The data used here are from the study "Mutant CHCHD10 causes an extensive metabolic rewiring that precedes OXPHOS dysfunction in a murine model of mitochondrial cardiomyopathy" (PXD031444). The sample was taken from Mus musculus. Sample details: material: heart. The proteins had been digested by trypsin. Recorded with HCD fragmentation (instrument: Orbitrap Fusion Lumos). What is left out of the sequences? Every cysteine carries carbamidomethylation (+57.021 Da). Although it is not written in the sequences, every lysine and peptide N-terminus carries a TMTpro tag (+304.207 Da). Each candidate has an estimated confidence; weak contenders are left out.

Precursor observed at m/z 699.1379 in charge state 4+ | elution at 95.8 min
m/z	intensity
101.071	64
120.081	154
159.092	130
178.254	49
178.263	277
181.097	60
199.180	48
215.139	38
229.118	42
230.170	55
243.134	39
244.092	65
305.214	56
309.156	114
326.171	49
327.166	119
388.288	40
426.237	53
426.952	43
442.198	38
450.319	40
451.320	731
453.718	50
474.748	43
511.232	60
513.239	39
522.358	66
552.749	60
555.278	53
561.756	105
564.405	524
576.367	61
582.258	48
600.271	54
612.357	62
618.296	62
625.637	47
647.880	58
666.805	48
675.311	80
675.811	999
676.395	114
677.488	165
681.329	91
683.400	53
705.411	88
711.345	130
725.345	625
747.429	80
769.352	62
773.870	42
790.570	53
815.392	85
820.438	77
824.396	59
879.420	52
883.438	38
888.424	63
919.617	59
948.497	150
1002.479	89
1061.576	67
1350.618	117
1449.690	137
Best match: DFSHDDTLDVPTQVELLIK
Estimated probability: 99%
Molecular formula: C113[13C]14H203N25[15N]4O40 | Theoretical neutral mass: 2792.5093 Da | Intensity explained: 67% | Bonds covered: 14 of 18 | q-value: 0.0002 | Taxon: Mus musculus | Neutral mass: 2792.522 Da | Residues whose order the peaks leave open: D1-D5
Identified fragments:
101.07 imm(Q)
120.08 imm(F)
215.14 internal TL
229.12 internal LD
243.13 internal EL
305.21 cleaved tag
309.16 internal PTQ-H2O
327.17 internal PTQ
426.24 internal VPTQ
451.32 y1
453.72 b5++
511.23 b6++
552.75 b7-H2O++
555.28 internal PTQVE
561.76 b7++
564.41 y2
618.30 b8++
666.81 b9-H2O++
675.81 b9++
677.49 y3
725.35 b10++
773.87 b11++
790.57 y4
815.39 b12-H2O++
824.40 b12++
879.42 b13-H2O++
888.42 b13++
919.62 y5
1002.48 b15++
1350.62 b9
1449.69 b10